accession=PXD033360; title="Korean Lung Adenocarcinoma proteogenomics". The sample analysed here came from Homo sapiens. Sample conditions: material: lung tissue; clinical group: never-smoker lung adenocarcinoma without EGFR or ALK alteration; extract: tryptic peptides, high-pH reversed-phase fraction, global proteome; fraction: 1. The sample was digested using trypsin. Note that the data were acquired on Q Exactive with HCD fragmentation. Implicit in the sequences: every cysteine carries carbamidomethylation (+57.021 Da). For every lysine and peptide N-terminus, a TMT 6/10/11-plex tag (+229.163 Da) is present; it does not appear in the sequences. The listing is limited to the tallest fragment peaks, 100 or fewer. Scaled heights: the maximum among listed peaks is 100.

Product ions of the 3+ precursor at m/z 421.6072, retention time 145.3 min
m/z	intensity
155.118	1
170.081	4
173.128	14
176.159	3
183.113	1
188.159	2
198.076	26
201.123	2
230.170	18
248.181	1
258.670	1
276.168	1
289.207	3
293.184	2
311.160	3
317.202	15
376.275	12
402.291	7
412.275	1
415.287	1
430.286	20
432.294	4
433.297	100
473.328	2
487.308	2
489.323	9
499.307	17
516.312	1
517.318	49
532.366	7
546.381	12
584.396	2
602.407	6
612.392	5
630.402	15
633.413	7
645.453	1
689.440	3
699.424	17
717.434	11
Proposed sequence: SLSLSLGK
Chance of being right: 99%
Next best: none found
Formula: C51[13C]8H105N11[15N]2O16
Cleavages seen: 7 of 7
Taxon: Homo sapiens
Precursor neutral mass: 1261.800 Da
Order not shown by the fragments: none
Peak labels: 173.13 (internal LS-CO), 183.11 (internal LS-H2O), 201.12 (internal LS), 230.17 (whole tag), 289.21 (a1), 317.20 (b1), 376.28 (y1), 402.29 (a2), 412.28 (b2-H2O), 415.29 (y2-H2O), 430.29 (b2), 433.30 (y2), 489.32 (a3), 499.31 (b3-H2O), 517.32 (b3), 546.38 (y3), 602.41 (a4), 612.39 (b4-H2O), 630.40 (b4), 633.41 (y4), 689.44 (a5), 699.42 (b5-H2O), 717.43 (b5)